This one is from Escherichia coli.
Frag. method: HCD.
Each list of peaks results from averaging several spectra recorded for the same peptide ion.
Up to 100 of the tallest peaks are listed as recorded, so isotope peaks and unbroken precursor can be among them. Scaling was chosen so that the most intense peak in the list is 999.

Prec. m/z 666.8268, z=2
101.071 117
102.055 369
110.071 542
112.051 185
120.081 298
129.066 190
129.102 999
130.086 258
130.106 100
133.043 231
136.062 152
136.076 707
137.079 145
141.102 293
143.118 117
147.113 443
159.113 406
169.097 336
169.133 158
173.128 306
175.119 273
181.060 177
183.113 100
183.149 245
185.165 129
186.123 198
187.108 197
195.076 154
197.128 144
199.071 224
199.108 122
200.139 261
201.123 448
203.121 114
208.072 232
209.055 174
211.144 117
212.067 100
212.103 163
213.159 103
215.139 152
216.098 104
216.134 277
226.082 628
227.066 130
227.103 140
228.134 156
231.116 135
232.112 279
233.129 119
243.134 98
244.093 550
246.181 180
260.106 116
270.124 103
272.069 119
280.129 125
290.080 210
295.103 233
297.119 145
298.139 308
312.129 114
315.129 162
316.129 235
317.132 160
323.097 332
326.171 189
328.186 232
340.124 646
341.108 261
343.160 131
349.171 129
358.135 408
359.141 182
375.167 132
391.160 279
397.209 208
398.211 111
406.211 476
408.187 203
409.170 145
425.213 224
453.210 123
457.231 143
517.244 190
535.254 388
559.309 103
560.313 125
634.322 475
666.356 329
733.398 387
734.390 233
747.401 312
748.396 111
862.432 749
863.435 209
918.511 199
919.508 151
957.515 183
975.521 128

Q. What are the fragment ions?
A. 147.113 (y1), 246.181 (y2), 406.211 (y3), 535.254 (y4), 634.322 (y5), 747.401 (y6), 862.432 (y7), 975.521 (y8), 244.093 (b2), 358.135 (b3), 129.102 (y1-H2O), 130.086 (y1-NH3), 517.244 (y4-H2O), 957.515 (y8-H2O), 226.082 (b2-H2O), 227.066 (b2-NH3), 340.124 (b3-H2O), 341.108 (b3-NH3), 453.210 (b4-H2O), 102.055 (a1), 216.098 (a2), 328.186 (int DIV), 343.160 (int NID), 457.231 (int DIVE), 133.043 (imm(C(cam))), 130.106 (y1-H2O isotope), 359.141 (b3 isotope), 748.396 (y6 isotope), 863.435 (y7 isotope)

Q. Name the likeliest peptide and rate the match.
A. ENNIDIVEC[Carbamidomethyl]VK (almost certain)

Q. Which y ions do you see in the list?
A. y1, y2, y3, y4, y5, y6, y7 and y8.

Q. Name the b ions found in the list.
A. b2 and b3.

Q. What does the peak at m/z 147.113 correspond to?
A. For m/z 147.113, the assignment is y1: the last residue (K), charge 1+.